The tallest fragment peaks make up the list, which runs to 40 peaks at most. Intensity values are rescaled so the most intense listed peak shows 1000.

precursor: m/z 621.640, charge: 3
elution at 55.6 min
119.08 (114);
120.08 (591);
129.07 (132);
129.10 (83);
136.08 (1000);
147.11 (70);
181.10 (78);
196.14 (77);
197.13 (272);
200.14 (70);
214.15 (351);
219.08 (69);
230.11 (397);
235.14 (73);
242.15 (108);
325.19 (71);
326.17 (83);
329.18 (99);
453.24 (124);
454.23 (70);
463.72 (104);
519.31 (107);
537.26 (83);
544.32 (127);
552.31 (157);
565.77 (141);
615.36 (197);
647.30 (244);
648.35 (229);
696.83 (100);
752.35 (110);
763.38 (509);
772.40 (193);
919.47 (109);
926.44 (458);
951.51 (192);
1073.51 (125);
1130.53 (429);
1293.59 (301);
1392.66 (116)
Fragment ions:
147.11 y1
519.31 y4
648.35 y5
763.38 y6
926.44 y7
463.72 y7^2
1073.51 y8
537.26 y8^2
1130.53 y9
565.77 y9^2
1293.59 y10
647.30 y10^2
1392.66 y11
696.83 y11^2
242.15 b2
129.10 y1-H2O
200.14 y3-NH3^2
752.35 y12-NH3^2
325.19 b3-H2O
326.17 b3-NH3
453.24 b4-H2O
454.23 b4-NH3
552.31 b5-H2O
772.40 b7-H2O
919.47 b8-H2O
214.15 a2
230.11 int(TQ)
329.18 int(TQV)
120.08 imm(F)
136.08 imm(Y)
Peptide matches:
1. QITQVYGFYDECLRK (prob. 99%)
Modifications: none; Theoretical neutral mass: 1861.9033 Da; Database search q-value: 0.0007; Residues the ladder does not order: Q1-I2, T3-Q4, C12-R14

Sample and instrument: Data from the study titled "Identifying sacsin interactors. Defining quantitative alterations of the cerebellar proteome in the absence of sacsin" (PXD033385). Species listed for the study: Homo sapiens and Mus musculus. Protein cleavage by trypsin. Fragmentation by HCD.